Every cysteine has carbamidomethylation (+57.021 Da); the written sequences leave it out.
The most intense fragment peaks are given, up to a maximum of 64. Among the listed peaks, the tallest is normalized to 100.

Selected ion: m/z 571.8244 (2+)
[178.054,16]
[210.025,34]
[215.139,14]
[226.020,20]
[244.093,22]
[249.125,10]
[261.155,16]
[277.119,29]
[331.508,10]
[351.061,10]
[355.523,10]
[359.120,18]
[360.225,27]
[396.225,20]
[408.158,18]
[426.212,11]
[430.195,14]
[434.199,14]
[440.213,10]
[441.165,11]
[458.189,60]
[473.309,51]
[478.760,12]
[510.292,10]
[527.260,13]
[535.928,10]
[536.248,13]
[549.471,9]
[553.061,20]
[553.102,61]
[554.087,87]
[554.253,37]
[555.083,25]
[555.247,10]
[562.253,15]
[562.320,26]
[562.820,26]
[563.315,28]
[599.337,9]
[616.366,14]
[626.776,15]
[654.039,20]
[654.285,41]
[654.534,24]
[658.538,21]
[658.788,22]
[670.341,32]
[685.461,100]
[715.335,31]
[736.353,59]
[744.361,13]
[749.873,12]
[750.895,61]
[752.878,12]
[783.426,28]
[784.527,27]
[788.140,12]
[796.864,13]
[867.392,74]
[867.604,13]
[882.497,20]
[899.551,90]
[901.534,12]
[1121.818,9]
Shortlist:
* NEDVIVIVNK [0.99]
Modifications: none
Chemical formula: C50H87N13O17
Precursor error: -0.0 ppm
Matched intensity: 35%
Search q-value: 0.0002
Organism: Staphylococcus aureus
Measured neutral mass: 1141.634 Da
Order not fixed by the main ion series: N1-E2, I5-V6, N9-K10
Explained peaks:
| m/z | ion |
|---|---|
| 244.09 | b2+ |
| 261.16 | y2+ |
| 359.12 | b3+ |
| 360.23 | y3+ |
| 430.20 | a4+ |
| 441.17 | b4-NH3+ |
| 458.19 | b4+ |
| 473.31 | y4+ |
| 562.82 | precursor-H2O++ |
| 563.32 | precursor-NH3++ |
| 670.34 | b6+ |
| 685.46 | y6+ |
| 783.43 | b7+ |
| 784.53 | y7+ |
| 882.50 | b8+ |
| 899.55 | y8+ |

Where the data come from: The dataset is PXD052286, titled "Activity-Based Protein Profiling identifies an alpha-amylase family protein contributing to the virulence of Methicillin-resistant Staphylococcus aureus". Biological source: Staphylococcus aureus. Experimental condition: strain: USA300 JE2; material: cells; medium: tryptic soy agar with 100 mM MgCl2; time: 24 h growth; extract: streptavidin enrichment of probe-labelled proteins. Cleaved with trypsin. Instrument = LTQ Orbitrap; fragmentation = CID.